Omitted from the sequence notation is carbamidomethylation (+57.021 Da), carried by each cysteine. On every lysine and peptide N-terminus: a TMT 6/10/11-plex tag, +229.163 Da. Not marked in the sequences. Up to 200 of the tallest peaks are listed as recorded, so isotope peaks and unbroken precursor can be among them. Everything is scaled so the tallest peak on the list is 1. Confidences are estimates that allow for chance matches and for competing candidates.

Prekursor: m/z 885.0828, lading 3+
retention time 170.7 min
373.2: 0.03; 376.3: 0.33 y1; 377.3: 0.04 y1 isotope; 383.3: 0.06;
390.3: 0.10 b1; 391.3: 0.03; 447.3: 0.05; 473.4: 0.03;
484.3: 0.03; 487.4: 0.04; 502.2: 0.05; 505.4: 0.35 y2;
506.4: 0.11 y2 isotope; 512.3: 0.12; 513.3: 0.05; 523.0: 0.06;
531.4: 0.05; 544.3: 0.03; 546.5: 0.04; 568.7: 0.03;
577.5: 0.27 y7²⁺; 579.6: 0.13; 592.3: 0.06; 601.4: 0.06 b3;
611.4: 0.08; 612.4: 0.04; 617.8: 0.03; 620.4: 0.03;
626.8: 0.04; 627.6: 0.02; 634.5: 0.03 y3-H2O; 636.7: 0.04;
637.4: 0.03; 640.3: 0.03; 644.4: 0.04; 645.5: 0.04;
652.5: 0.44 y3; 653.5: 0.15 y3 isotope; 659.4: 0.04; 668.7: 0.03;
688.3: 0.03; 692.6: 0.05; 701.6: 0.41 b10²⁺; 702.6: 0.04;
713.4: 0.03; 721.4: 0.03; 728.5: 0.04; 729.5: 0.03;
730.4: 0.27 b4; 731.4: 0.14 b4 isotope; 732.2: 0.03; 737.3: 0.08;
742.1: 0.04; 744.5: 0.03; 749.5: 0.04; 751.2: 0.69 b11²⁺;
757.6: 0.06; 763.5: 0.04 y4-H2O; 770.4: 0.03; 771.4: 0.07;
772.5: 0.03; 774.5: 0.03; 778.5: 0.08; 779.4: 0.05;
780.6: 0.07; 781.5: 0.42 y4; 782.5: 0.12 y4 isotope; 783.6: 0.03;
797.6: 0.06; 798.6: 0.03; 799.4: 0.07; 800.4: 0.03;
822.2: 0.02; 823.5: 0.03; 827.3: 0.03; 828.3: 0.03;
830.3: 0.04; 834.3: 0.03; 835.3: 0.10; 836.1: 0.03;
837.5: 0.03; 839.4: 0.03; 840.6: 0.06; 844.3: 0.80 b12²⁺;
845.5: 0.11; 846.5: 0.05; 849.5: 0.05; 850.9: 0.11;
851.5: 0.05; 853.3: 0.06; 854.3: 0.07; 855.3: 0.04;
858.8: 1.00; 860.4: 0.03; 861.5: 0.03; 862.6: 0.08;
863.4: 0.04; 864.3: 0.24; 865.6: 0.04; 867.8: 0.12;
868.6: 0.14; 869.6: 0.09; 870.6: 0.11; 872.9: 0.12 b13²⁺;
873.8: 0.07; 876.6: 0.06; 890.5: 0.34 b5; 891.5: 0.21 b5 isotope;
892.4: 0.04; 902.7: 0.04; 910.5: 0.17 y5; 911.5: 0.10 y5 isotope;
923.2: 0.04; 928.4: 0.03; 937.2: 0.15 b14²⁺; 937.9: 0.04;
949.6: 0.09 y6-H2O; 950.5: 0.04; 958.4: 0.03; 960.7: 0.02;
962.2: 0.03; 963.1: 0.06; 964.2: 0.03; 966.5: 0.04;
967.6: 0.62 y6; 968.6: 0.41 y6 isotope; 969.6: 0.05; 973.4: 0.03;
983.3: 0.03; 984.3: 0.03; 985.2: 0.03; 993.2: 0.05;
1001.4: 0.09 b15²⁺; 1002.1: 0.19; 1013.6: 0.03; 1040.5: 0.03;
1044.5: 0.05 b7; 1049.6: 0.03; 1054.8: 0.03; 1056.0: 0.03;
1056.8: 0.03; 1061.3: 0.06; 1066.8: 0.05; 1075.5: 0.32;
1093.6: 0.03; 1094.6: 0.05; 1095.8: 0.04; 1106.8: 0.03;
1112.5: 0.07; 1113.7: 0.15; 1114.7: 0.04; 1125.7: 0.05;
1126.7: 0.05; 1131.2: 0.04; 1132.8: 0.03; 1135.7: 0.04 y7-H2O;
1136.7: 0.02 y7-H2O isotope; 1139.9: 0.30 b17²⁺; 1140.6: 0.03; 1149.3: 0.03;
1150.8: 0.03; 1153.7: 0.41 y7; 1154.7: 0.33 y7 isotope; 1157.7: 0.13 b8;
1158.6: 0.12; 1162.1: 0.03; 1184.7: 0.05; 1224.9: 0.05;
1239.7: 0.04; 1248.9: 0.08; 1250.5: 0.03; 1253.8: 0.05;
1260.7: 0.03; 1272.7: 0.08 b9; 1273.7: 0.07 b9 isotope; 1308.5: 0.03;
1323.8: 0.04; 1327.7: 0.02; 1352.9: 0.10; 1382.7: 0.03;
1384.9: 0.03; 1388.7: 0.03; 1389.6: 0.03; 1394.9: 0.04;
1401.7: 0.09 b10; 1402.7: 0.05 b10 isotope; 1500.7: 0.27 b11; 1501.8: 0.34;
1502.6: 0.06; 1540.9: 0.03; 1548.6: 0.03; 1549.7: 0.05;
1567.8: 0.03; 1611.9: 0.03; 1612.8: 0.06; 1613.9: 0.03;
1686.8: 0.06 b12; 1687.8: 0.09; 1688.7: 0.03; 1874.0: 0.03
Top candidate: CPNECPGLDEVWGEEFEK (99%)
Modifications: only the fixed ones
Elemental formula: C110[13C]8H175N25[15N]2O38S2
Matched intensity: 49%
Cleavages seen: 15 of 17
Cleavage: one end was not made by the enzyme
Stretches of unproven order: P2-N3, P6-G7

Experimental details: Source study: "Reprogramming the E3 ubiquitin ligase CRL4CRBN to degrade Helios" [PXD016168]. Source species: Homo sapiens. Experimental condition: run type: fraction series; strain: Jurkat; material: cells; health: T-cell acute lymphoblastic leukemia cell line; time: 4 hours; tmt channels: vehicle (DMSO) x3, ALV1 1 µM, ALV2 1 µM; fraction: 20. Protein digestion was performed with trypsin. The mass spectrometer used was Orbitrap Fusion Lumos, with CID as the fragmentation method. Fragment m/z values are accurate only to about 0.5.